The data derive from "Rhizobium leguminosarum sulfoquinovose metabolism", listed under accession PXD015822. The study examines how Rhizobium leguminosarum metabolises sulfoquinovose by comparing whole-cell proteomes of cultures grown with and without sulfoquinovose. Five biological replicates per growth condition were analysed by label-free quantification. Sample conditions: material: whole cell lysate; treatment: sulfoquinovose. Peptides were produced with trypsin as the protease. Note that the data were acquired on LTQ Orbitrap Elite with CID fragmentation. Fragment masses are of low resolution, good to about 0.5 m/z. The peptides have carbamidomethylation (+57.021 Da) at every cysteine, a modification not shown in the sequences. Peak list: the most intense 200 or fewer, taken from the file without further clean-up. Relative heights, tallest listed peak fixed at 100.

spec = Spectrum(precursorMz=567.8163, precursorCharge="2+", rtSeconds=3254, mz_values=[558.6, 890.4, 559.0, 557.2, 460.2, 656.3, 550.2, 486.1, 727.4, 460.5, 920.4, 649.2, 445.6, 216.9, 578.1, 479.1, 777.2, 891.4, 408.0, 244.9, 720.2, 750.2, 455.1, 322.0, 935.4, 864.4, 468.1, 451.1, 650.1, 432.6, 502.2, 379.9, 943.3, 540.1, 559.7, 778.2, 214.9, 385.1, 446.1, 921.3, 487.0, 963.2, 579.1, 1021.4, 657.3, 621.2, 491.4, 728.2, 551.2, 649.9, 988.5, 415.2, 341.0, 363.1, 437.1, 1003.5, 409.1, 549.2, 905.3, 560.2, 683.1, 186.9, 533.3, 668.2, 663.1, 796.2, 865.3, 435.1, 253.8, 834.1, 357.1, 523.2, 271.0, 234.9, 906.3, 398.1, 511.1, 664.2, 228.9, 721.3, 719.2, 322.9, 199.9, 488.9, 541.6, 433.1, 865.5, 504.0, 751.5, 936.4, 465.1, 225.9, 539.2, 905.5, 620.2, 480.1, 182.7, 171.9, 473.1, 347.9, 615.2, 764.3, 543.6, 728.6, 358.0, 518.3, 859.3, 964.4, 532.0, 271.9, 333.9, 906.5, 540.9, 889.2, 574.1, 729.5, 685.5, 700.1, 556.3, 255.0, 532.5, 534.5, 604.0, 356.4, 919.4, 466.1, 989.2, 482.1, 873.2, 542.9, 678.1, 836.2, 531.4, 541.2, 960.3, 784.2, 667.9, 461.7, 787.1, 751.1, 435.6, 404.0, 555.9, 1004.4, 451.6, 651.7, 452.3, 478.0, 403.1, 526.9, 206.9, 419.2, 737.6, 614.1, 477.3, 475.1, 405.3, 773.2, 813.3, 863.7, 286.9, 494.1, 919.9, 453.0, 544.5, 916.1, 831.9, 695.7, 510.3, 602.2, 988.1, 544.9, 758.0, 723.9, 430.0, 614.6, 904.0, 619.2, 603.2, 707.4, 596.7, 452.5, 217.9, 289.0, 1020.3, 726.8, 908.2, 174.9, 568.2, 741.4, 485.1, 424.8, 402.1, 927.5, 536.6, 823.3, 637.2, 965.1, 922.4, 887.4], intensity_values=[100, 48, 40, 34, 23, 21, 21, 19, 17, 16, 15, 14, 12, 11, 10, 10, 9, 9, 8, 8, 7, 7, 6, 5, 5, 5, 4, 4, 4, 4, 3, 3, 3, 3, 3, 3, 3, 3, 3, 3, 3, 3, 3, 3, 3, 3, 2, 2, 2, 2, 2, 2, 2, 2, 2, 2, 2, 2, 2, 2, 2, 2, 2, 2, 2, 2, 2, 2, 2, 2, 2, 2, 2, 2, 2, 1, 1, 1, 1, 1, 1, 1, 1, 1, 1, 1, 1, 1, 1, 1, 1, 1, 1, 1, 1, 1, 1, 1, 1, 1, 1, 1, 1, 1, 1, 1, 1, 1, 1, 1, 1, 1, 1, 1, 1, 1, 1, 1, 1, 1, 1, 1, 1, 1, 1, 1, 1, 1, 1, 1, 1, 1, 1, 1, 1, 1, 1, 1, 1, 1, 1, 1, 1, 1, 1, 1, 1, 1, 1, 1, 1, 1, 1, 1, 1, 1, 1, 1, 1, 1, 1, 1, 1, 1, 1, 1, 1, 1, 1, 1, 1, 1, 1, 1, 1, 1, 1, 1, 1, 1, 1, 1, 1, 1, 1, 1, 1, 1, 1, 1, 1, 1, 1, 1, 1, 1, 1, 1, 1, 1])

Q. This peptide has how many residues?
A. 10 residues in total.

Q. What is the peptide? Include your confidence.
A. MLYAVAPIEK (confident)

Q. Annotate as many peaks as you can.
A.
mz,ion
216.9,a2
244.9,b2
408.0,b3
409.1,b3 isotope
445.6,y8^2+
451.1,a4
468.1,y4-H2O
479.1,b4
480.1,b4 isotope
486.1,y4
487.0,y4 isotope
502.2,y9^2+
540.1,y5-NH3
550.2,a5
557.2,y5
558.6,p-H2O^2+
578.1,b5
579.1,b5 isotope
621.2,a6
649.2,b6
656.3,y6
657.3,y6 isotope
727.4,y7
890.4,y8
891.4,y8 isotope
988.5,b9
1003.5,y9
1004.4,y9 isotope

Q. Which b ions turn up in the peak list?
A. b2, b3, b4, b5, b6 and b9.

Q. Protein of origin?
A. ABC transporter substrate-binding protein (A4A59_17965, A0A154II38, Rhizobium leguminosarum), residues 53 to 62 (shared; other genes: 21).

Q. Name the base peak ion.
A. The ion p-H2O^2+ gives the peak at m/z 558.6; it corresponds to the whole peptide after loss of water.

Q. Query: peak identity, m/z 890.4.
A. The peak at m/z 890.4 is assigned to y8, which represents the last 8 residues (YAVAPIEK), charge 1+.